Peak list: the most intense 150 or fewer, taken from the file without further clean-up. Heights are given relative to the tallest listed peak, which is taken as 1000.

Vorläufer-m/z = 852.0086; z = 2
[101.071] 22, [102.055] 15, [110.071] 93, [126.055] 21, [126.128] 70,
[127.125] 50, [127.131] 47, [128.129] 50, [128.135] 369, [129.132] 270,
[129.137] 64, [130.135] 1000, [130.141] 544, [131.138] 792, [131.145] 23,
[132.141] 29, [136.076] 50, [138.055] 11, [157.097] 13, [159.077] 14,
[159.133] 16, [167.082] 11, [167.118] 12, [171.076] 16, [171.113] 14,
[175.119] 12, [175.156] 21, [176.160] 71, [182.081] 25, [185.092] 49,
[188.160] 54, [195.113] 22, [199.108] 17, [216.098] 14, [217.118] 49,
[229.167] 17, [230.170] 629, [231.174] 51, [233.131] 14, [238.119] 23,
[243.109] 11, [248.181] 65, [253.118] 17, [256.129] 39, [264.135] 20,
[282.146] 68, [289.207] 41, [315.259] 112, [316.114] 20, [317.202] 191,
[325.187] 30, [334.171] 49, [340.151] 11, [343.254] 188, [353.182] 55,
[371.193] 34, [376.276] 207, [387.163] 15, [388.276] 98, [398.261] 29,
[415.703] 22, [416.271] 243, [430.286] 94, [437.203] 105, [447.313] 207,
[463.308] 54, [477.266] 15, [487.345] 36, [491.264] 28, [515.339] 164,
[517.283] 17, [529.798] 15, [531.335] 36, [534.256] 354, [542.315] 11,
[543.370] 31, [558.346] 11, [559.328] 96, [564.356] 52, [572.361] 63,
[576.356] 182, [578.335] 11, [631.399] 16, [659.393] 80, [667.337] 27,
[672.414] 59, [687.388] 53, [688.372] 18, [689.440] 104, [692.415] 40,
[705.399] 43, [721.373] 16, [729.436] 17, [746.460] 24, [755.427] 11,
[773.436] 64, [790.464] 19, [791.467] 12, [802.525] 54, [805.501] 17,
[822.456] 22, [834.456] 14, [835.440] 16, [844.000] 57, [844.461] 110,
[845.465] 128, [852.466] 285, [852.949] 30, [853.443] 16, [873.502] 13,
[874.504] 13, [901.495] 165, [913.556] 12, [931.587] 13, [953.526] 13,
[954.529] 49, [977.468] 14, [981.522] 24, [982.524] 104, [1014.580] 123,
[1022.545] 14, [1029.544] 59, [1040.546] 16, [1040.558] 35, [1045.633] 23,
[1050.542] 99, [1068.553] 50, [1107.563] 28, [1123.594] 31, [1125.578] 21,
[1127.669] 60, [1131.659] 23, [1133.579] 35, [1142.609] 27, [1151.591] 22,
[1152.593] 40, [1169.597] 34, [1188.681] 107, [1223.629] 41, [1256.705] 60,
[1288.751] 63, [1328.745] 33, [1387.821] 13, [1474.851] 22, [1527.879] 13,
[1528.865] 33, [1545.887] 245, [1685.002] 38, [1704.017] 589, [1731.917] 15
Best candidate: (tmt)-SVVGSNQLIEAK(tmt) 99%
Theoretical neutral mass: 1702.0031 Da
Explained intensity: 57%
Organism: Homo sapiens
Precursor neutral mass: 1702.003 Da
Cleavage: one end was not made by the enzyme
Ion assignments: 101.071 -> Q immonium, 102.055 -> E immonium, 126.128 -> reporter ion, 127.125 -> reporter ion, 127.131 -> reporter ion, 128.129 -> reporter ion, 128.135 -> reporter ion, 129.132 -> reporter ion, 129.137 -> reporter ion, 130.135 -> reporter ion, 130.141 -> reporter ion, 131.138 -> reporter ion, 131.145 -> reporter ion, 132.141 -> reporter ion+i, 230.170 -> whole tag, 231.174 -> whole tag+i, 289.207 -> a1, 317.202 -> b1, 376.276 -> y1, 387.163 -> int GSNQ, 388.276 -> a2, 398.261 -> b2-18, 416.271 -> b2, 430.286 -> y2-17, 447.313 -> y2, 487.345 -> a3, 515.339 -> b3, 558.346 -> y3-18, 559.328 -> y3-17, 572.361 -> b4, 576.356 -> y3, 631.399 -> a5, 659.393 -> b5, 672.414 -> y4-17, 689.440 -> y4, 755.427 -> b6-18, 773.436 -> b6, 802.525 -> y5, 873.502 -> a7, 874.504 -> a7+i, 901.495 -> b7, 913.556 -> y6-17, 1014.580 -> b8, 1127.669 -> b9, 1131.659 -> y8, 1188.681 -> y9, 1256.705 -> b10

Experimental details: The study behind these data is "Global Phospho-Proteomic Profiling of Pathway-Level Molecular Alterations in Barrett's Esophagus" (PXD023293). Sampled organism(s): Homo sapiens. Experimental condition: material: esophageal biopsy; multiplexed: Barrett's esophagus, paired adjacent normal and non-Barrett's control biopsies. The protein sample was treated with trypsin for digestion. Instrument for these spectra: Q Exactive HF-X. These are deconvoluted peaks, so an ion of higher charge, the precursor included, can appear at its 1+ m/z.